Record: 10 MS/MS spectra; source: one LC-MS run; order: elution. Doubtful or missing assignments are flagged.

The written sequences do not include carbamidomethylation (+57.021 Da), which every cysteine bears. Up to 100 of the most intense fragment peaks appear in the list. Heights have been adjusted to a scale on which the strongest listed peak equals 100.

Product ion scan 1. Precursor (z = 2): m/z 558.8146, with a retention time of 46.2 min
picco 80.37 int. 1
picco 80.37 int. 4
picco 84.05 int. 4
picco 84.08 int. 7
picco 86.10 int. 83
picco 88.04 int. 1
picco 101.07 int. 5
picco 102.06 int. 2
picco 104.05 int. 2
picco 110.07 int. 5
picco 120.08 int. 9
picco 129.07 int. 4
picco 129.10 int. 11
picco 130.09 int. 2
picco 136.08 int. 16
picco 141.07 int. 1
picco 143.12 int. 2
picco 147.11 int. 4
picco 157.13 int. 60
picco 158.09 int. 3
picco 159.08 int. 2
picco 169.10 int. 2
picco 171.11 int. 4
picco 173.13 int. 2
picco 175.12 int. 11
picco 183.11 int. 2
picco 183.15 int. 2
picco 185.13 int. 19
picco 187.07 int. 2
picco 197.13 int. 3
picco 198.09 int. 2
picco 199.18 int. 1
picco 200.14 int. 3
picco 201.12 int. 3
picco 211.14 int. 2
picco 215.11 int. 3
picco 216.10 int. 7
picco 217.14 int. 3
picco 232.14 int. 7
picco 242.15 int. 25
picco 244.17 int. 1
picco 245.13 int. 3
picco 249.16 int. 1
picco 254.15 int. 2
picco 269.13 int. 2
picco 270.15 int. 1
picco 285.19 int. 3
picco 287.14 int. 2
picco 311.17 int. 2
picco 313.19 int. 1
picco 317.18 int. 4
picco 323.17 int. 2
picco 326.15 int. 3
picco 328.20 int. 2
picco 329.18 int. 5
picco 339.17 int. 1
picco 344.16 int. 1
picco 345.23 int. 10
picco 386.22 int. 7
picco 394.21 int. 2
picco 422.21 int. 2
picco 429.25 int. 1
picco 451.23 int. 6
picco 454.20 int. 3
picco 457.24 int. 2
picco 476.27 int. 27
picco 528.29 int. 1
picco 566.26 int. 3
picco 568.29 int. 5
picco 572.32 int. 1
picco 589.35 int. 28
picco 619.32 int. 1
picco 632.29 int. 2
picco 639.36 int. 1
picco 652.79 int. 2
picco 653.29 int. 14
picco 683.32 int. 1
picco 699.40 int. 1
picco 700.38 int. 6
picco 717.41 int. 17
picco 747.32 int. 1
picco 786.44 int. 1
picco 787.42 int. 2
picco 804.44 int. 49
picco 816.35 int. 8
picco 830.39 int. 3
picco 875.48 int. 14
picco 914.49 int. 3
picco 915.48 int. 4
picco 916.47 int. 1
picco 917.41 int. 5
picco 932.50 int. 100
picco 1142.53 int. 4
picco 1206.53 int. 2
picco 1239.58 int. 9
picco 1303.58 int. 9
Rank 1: ALGASQIMLGR (secure)
PTMs: none
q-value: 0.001
Residues the ladder does not order: A1-L2
Ions assigned: 84.05 [imm Q-NH3] | 86.10 [imm L/I] | 101.07 [imm Q] | 104.05 [imm M] | 129.07 [int(GA)] | 141.07 [int(AS-H2O)] | 143.12 [int(LG-CO)] | 157.13 [a2] | 158.09 [y1-NH3] | 159.08 [int(AS)] | 171.11 [int(LG)] | 175.12 [y1] | 185.13 [b2] | 198.09 [int(SQ-H2O)] | 215.11 [y2-NH3] | 216.10 [int(SQ)] | 217.14 [int(IM-CO)] | 232.14 [y2] | 242.15 [b3] | 245.13 [int(IM)] | 269.13 [int(ASQ-H2O)] | 285.19 [a4] | 287.14 [int(ASQ)] | 311.17 [int(SQI-H2O)] | 313.19 [b4] | 328.20 [y3-NH3] | 329.18 [int(SQI)] | 344.16 [int(GASQ)] | 345.23 [y3] | 394.21 [y7-NH3²⁺] | 476.27 [y4] | 572.32 [y5-NH3] | 589.35 [y5] | 700.38 [y6-NH3] | 717.41 [y6] | 804.44 [y7] | 875.48 [y8] | 914.49 [y9-H2O] | 932.50 [y9]

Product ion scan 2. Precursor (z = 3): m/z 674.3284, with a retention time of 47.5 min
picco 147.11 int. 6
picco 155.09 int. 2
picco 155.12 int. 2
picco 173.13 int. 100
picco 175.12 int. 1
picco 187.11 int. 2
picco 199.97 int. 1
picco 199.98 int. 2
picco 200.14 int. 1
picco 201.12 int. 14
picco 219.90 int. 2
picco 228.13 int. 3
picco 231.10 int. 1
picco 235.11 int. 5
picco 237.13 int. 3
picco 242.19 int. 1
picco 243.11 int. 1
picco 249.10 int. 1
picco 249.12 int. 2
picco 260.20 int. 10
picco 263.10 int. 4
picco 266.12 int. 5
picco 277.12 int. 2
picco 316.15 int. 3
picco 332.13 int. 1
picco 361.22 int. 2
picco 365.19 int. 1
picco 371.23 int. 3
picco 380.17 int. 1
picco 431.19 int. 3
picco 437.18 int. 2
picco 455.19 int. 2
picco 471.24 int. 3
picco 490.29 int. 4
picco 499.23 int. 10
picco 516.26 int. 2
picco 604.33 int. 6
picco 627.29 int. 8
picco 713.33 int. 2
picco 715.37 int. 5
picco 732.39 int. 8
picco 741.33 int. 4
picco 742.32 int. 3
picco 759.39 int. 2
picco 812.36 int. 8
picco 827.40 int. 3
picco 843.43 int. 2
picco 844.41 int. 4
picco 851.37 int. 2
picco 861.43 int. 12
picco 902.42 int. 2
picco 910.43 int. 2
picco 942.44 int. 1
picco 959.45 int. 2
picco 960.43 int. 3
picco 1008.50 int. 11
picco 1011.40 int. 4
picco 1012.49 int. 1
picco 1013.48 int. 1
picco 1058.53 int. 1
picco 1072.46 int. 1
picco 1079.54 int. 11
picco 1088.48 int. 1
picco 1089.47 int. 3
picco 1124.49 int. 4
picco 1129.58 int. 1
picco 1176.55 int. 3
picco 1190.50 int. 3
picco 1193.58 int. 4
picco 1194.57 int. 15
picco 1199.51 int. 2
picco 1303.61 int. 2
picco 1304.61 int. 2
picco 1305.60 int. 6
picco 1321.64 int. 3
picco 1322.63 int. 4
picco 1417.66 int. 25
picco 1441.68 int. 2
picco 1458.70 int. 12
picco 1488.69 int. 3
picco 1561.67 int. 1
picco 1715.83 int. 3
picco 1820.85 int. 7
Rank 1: TVDFVHQN(deam)AFEQNTEIK (favoured) or TVDFVHQNAFEQNTEIK isolated at M+1 (outside chance)
The 1 Da shift has two readings: isotope or deamidation.
Protein: Leucine-rich repeat domain-containing protein (FUT82_03380, A0A0B7GWD2)
Protein positions: 180-196
Ions assigned under the best match: 147.11 [y1] | 173.13 [a2] | 201.12 [b2] | 231.10 [int(TE)] | 235.11 [int(DF-CO)] | 237.13 [y4-NH3²⁺] | 242.19 [y2-H2O] | 243.11 [int(QN)] | 249.12 [int(FE-CO)] | 260.20 [y2] | 263.10 [int(DF)] | 266.12 [int(HQ)] | 277.12 [int(FE)] | 316.15 [b3] | 365.19 [int(VHQ)] | 371.23 [y3-H2O] | 490.29 [y4] | 499.23 [int(DFVH)] | 604.33 [y5] | 715.37 [y6-NH3] | 732.39 [y6] | 827.40 [b7] | 843.43 [y7-H2O] | 844.41 [y7-NH3] | 861.43 [y7] | 902.42 [y15-NH3²⁺] | 942.44 [b8] | 1008.50 [y8] | 1013.48 [b9] | 1079.54 [y9] | 1176.55 [y10-H2O] | 1194.57 [y10] | 1304.61 [y11-H2O] | 1305.60 [y11-NH3] | 1322.63 [y11] | 1417.66 [b12] | 1441.68 [y12-H2O] | 1820.85 [y15]

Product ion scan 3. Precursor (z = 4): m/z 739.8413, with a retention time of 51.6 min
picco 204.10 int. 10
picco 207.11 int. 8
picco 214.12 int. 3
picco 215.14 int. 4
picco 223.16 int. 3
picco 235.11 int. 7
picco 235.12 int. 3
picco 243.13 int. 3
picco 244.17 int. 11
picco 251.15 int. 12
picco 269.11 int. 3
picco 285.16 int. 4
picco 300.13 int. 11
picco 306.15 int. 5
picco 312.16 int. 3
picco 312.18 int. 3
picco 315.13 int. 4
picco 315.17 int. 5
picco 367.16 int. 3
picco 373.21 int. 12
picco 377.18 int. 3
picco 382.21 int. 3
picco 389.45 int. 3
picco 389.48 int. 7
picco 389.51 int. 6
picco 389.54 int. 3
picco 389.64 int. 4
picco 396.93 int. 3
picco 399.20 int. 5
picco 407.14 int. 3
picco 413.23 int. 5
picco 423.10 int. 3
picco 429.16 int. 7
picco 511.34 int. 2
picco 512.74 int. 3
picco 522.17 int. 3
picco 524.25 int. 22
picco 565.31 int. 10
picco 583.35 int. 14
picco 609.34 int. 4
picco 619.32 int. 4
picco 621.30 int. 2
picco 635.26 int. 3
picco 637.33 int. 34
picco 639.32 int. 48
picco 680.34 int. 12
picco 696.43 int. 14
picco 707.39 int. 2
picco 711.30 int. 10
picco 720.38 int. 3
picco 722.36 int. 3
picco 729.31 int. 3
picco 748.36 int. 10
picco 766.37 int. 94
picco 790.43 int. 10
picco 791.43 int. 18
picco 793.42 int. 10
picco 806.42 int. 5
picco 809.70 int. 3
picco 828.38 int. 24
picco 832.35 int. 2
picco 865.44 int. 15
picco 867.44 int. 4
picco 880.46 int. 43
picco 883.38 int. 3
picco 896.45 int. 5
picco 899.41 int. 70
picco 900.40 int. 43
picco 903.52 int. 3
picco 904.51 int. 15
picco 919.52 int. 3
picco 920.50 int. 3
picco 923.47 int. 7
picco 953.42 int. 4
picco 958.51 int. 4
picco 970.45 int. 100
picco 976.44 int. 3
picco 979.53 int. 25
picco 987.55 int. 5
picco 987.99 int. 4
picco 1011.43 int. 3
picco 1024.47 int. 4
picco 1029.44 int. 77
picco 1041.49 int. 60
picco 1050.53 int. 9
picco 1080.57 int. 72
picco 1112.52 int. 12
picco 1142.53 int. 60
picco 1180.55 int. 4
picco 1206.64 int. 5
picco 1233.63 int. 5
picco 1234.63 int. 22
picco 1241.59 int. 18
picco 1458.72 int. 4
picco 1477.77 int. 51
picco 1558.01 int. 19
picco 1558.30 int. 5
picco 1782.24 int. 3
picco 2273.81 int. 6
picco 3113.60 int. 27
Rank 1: HLGSELEVGQEIDCM(ox)VIECTPETHR isolated at M+1 (secure)
PTMs: oxidation on M15
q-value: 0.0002
Protein: Cytidylate kinase (rpsA, A0A0B7GP67)
Protein positions: 646-670
Residues the ladder does not order: H1-L2, G3-E5, G9-Q10, E11-I12, D13-M15, C19-T20, P21-E22, H24-R25
Ions assigned: 223.16 [a2] | 251.15 [b2] | 285.16 [int(VGQ)] | 312.18 [y2] | 315.13 [int(GQE)] | 407.14 [int(CM(ox)V)] | 413.23 [y3] | 423.10 [int(DCM(ox))] | 522.17 [int(DCM(ox)V)] | 524.25 [b5] | 609.34 [a6] | 619.32 [b6-H2O] | 621.30 [y10²⁺] | 637.33 [b6] | 639.32 [y5] | 722.36 [y6-H2O] | 748.36 [b7-H2O] | 766.37 [b7] | 832.35 [y13²⁺] | 865.44 [b8] | 900.40 [y7] | 953.42 [y15²⁺] | 1011.43 [y8-H2O] | 1029.44 [y8] | 1050.53 [b10] | 1142.53 [y9] | 1241.59 [y10]

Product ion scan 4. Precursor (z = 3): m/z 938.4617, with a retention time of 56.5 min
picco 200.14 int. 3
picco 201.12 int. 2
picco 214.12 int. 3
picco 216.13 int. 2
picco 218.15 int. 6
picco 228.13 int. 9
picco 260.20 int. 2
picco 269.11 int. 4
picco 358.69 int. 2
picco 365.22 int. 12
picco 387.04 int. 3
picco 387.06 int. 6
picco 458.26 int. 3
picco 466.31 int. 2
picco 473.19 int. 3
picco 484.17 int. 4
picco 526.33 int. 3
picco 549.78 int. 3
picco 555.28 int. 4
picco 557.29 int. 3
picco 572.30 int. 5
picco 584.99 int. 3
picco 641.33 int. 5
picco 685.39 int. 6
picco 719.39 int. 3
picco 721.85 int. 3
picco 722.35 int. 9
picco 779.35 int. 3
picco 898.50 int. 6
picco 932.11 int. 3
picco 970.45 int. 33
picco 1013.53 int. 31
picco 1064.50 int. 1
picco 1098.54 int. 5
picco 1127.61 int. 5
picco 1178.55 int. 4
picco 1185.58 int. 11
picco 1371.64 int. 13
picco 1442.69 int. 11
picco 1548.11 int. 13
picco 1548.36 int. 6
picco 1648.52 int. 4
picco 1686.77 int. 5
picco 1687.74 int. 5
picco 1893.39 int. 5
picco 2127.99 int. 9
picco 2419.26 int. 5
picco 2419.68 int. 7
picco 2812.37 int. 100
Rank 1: KSEINLNVDIEDAGESKAEEFEFAK isolated at M+1 (secure)
PTMs: none
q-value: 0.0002
Protein: Uncharacterized protein (FUT82_10830, A0A0B7GVH1)
Protein positions: 255-279
Residues the ladder does not order: K1-S2, E3-I4, N7-V8, G14-E15, A18-E20, F21-E22, A24-K25
Ions assigned: 200.14 [y2-H2O] | 201.12 [y2-NH3] | 214.12 [int(NV)] | 216.13 [b2] | 218.15 [y2] | 228.13 [int(IN)] | 365.22 [y3] | 458.26 [b4] | 473.19 [int(DIED)] | 549.78 [y9²⁺] | 555.28 [b5-NH3] | 572.30 [b5] | 641.33 [y5] | 685.39 [b6] | 721.85 [y13²⁺] | 722.35 [y13²⁺+i] | 779.35 [y14²⁺] | 898.50 [b8] | 970.45 [y8] | 1013.53 [b9] | 1064.50 [y19²⁺] | 1098.54 [y9] | 1185.58 [y10] | 1371.64 [y12] | 1442.69 [y13] | 1686.77 [y15] | 2127.99 [y19] | 2812.37 [precursor]

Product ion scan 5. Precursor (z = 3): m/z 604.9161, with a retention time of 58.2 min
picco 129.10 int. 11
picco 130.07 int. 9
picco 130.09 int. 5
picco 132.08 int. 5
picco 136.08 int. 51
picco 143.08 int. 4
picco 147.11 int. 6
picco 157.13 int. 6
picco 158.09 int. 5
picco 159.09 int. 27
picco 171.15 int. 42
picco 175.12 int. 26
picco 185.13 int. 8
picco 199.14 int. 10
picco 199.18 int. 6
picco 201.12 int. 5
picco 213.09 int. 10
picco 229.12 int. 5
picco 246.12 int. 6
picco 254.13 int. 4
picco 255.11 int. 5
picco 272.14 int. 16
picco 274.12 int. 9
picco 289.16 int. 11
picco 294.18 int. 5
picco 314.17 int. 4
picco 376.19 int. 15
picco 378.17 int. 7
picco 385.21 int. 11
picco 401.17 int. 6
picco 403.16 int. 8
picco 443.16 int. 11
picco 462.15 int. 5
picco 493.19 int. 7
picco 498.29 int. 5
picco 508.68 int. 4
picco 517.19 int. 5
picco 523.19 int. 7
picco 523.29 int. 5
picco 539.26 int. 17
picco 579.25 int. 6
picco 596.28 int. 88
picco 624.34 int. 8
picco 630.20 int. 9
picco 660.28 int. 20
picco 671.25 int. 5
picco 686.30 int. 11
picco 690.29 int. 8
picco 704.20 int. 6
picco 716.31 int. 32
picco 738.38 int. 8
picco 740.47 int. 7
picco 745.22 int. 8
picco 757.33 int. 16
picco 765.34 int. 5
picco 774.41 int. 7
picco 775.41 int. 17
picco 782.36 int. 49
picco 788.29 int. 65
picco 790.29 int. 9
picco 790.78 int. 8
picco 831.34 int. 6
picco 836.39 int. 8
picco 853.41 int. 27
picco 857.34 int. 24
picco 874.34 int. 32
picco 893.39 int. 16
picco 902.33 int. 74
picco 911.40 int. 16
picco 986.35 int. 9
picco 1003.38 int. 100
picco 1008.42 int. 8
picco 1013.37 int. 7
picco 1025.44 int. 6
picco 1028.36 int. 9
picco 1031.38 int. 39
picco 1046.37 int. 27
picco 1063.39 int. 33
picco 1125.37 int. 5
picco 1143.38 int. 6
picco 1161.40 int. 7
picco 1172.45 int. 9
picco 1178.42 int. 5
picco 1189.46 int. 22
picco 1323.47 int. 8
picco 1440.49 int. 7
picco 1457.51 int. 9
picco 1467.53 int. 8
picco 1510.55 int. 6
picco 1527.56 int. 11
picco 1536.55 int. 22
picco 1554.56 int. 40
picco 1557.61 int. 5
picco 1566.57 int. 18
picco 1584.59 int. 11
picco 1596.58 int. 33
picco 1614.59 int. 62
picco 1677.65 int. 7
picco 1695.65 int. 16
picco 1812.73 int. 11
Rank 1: VVSWYDNEWGYSNR plus a calcium ion in place of two protons (+37.947 Da), site not determined (probable)
Ions assigned: 136.08 [imm Y] | 158.09 [y1-NH3] | 159.09 [imm W] | 171.15 [a2] | 175.12 [y1] | 199.14 [b2] | 246.12 [int(SW-CO)] | 272.14 [y2-NH3] | 274.12 [int(SW)] | 289.16 [y2] | 376.19 [y3] | 539.26 [y4] | 579.25 [y5-NH3] | 596.28 [y5] | 671.25 [y10²⁺] | 782.36 [y6] | 788.29 [b6] | 857.34 [y13²⁺] | 874.34 [a7] | 893.39 [y7-H2O] | 902.33 [b7] | 911.40 [y7] | 1003.38 [a8] | 1008.42 [y8-NH3] | 1013.37 [b8-H2O] | 1025.44 [y8] | 1031.38 [b8] | 1161.40 [y9-NH3] | 1178.42 [y9] | 1323.47 [y10-H2O] | 1510.55 [y11-NH3] | 1527.56 [y11] | 1596.58 [y12-H2O] | 1614.59 [y12] | 1695.65 [y13-H2O] | 1812.73 [precursor]

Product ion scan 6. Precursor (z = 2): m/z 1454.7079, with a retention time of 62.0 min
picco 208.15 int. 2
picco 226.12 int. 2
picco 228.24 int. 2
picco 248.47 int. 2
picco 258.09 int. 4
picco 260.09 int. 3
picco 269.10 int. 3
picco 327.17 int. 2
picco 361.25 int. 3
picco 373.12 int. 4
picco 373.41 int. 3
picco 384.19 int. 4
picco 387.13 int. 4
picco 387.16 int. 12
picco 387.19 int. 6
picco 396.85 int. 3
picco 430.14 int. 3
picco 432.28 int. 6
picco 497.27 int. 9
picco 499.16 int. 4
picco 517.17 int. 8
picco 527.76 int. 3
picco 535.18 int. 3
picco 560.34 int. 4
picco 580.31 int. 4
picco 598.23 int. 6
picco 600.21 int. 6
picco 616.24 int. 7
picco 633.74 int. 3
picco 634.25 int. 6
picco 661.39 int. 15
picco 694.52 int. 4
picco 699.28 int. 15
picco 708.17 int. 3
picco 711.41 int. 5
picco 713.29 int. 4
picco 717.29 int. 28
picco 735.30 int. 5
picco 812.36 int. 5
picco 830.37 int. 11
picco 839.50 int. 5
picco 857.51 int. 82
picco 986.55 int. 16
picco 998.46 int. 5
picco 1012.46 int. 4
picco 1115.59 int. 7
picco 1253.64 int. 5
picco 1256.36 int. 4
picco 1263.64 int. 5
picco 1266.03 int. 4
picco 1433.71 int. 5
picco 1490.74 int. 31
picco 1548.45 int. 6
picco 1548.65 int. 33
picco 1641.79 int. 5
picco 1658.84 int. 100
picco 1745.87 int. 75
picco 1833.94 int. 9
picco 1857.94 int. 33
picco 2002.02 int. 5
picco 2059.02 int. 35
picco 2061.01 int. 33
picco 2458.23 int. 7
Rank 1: DGSMGSVTIGGTVSPAGGNFEEPVTQATLK isolated at M+1 (secure)
PTMs: none
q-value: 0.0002
Protein: V-type ATP synthase alpha chain (atpA, A0A0B7GVM1)
Protein positions: 383-412
Residues the ladder does not order: D1-S3, M4-S6, I9-V13, P15-A16, G17-F20, P23-V24, T28-K30
Ions assigned: 226.12 [int(PAG)] | 260.09 [b3] | 361.25 [y3] | 373.12 [b4-H2O] | 430.14 [b5-H2O] | 432.28 [y4] | 497.27 [int(PVTQA)] | 517.17 [b6-H2O] | 535.18 [b6] | 560.34 [y5] | 616.24 [b7-H2O] | 634.25 [b7] | 661.39 [y6] | 717.29 [b8-H2O] | 735.30 [b8] | 830.37 [b9-H2O] | 839.50 [y8-H2O] | 857.51 [y8] | 986.55 [y9] | 1115.59 [y10] | 1490.74 [y14] | 1641.79 [y16-NH3] | 1658.84 [y16] | 1745.87 [y17]

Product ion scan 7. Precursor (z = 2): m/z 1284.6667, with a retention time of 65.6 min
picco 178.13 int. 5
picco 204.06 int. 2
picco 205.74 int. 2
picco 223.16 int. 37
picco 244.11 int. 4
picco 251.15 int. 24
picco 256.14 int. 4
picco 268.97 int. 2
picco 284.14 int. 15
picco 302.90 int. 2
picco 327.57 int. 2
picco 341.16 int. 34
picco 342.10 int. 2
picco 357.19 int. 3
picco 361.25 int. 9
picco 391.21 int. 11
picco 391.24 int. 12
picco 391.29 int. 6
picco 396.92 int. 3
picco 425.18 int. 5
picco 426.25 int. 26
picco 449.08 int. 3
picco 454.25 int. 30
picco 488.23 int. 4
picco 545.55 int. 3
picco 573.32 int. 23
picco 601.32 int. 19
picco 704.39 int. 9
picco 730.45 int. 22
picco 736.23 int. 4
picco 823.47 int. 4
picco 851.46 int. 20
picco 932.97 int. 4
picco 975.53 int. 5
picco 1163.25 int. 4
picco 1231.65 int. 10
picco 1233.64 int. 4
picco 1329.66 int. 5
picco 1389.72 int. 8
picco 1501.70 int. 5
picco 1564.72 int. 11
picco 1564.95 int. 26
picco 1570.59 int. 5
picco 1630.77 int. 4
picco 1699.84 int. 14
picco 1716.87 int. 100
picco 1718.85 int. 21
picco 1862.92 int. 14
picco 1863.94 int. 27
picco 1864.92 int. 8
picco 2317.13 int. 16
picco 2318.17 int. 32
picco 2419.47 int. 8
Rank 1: HIPWGIFPETSAGSIEDQQITLK isolated at M+1 (probable)
PTMs: none
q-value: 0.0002
Protein: Histidine--tRNA ligase (hisS, A0AAE6M688)
Protein positions: 396-418
Residues the ladder does not order: H1-I2, P3-I6, P8-T10, S11-A12, G13-D17, Q18-I20, T21-K23
Ions assigned: 223.16 [a2] | 244.11 [int(WG)] | 251.15 [b2] | 256.14 [int(PW-CO)] | 284.14 [int(PW)] | 341.16 [int(PWG)] | 357.19 [int(WGI)] | 361.25 [y3] | 454.25 [int(IPWG)] | 601.32 [int(PWGIF)] | 704.39 [b6] | 730.45 [y6] | 823.47 [a7] | 851.46 [b7] | 1231.65 [y11] | 1389.72 [y13] | 1699.84 [y16-NH3] | 1716.87 [y16] | 1863.94 [y17]

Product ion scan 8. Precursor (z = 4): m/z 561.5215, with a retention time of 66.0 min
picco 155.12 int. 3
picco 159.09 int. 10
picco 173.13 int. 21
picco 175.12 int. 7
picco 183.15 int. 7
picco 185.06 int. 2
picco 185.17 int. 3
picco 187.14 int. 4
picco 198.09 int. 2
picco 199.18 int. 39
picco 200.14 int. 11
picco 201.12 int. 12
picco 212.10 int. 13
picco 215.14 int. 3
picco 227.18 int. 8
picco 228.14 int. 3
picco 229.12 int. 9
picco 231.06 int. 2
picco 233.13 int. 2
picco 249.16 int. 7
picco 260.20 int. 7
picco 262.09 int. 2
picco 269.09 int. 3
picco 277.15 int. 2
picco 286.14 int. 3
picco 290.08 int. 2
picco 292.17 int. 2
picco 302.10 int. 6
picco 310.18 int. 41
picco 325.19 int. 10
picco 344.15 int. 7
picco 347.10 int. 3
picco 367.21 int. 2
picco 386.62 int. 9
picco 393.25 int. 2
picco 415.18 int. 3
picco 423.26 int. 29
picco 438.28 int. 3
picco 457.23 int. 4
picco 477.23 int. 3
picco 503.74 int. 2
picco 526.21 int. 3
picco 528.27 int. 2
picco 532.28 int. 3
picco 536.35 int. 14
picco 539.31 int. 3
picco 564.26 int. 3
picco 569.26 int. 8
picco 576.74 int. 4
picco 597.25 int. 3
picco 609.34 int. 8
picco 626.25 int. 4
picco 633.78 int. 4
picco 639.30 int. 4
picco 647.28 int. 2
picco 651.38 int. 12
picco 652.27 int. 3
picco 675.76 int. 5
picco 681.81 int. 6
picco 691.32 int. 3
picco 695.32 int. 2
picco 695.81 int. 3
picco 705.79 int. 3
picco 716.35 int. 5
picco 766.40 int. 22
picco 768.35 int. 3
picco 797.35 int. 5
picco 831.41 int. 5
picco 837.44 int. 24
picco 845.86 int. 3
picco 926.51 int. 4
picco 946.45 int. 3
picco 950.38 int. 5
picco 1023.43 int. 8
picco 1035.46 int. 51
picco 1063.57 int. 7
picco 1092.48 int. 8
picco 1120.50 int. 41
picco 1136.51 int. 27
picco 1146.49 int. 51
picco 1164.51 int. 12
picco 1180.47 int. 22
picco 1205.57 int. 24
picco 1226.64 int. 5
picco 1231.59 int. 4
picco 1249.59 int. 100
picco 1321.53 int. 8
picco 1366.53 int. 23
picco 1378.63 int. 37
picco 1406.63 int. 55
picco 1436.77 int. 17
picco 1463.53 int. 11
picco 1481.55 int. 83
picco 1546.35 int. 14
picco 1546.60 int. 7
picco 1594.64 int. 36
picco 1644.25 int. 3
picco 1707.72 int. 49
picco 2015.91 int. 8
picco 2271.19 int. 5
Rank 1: LICEGANGPITLEADDILYK, carrying a calcium ion in place of two protons (+37.947 Da) at an undetermined site (uncertain)
Ions assigned: 199.18 [a2] | 227.18 [b2] | 292.17 [y2-H2O] | 302.10 [int(ADD)] | 310.18 [y2] | 344.15 [int(DDI)] | 415.18 [int(ADDI)] | 423.26 [y3] | 457.23 [int(DDIL)] | 536.35 [y4] | 651.38 [y5] | 766.40 [y6] | 837.44 [y7] | 950.38 [b9] | 1136.51 [a11] | 1146.49 [b11-H2O] | 1164.51 [b11] | 1378.63 [a13] | 1406.63 [b13] | 1707.72 [b16]

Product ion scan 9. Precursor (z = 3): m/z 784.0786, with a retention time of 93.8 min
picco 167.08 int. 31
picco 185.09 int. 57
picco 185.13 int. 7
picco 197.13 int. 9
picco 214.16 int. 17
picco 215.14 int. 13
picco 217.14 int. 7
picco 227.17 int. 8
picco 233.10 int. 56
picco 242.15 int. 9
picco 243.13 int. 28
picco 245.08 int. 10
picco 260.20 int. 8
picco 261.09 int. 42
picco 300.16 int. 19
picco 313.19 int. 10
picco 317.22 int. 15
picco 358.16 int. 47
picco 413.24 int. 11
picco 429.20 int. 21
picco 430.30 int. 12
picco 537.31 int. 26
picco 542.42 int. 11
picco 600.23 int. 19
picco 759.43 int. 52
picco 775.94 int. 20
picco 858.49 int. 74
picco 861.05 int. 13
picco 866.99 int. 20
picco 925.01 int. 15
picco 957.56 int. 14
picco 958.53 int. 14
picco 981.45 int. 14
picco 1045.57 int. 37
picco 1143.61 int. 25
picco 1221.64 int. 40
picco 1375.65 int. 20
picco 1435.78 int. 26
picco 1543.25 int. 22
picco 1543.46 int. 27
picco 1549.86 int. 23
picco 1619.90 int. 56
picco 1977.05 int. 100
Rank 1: no confident match

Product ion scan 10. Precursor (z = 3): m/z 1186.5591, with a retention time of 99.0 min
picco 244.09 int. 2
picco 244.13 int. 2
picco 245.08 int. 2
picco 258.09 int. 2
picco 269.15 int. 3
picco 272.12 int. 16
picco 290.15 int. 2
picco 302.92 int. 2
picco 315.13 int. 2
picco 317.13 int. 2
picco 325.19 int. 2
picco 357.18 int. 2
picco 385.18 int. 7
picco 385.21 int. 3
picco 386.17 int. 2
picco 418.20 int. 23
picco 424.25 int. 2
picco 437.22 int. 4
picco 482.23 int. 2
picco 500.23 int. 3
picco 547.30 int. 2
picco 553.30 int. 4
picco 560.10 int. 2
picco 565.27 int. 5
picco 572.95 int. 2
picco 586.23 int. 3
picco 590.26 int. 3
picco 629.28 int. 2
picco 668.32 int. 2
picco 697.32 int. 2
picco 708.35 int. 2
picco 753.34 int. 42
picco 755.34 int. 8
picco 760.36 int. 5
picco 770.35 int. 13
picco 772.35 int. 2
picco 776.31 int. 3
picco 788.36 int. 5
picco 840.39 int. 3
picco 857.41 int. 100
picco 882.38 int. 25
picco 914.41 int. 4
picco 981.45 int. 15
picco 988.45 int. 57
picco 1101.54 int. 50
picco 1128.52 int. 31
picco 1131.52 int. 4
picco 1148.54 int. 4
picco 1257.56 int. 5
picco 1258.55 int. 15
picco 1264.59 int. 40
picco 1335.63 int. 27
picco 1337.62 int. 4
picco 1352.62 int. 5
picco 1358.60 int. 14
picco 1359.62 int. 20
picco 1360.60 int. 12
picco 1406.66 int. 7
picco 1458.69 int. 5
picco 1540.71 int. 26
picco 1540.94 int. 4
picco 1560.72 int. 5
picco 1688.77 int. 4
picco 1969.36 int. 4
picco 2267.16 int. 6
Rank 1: ALDNCTIYTLWMDPVLNEAAYIMPGLGDAGDR isolated at M+2 (uncertain) or ALDNCTIYTLWMDPVLN(deam)EAAYIMPGLGDAGDR isolated at M+1 (outside chance)
The 1 Da shift has two readings: isotope or deamidation.
Protein: Uracil phosphoribosyltransferase (upp, A0A0B7GS01)
Protein positions: 281-312
Ions assigned under the best match: 244.09 [int(NE)] | 272.12 [int(EAA)] | 290.15 [y2] | 315.13 [int(NEA)] | 325.19 [int(PGLG)] | 357.18 [int(LNE)] | 386.17 [int(NEAA)] | 418.20 [y4] | 424.25 [int(PVLN)] | 553.30 [int(PVLNE)] | 590.26 [y6] | 668.32 [y13²⁺] | 760.36 [y8] | 770.35 [b7-H2O] | 788.36 [b7] | 840.39 [y9-NH3] | 857.41 [y9] | 988.45 [y10] | 1101.54 [y11] | 1148.54 [b10-NH3] | 1264.59 [y12] | 1335.63 [y13] | 1406.66 [y14]

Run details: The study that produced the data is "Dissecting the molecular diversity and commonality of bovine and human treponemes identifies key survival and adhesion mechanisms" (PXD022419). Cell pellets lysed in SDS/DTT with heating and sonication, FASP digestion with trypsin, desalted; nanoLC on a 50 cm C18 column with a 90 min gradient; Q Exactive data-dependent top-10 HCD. Conditions of this sample: organism: Treponema phagedenis; material: cell pellet. Protein digestion was performed with trypsin. Measurements were performed with Q Exactive as the instrument.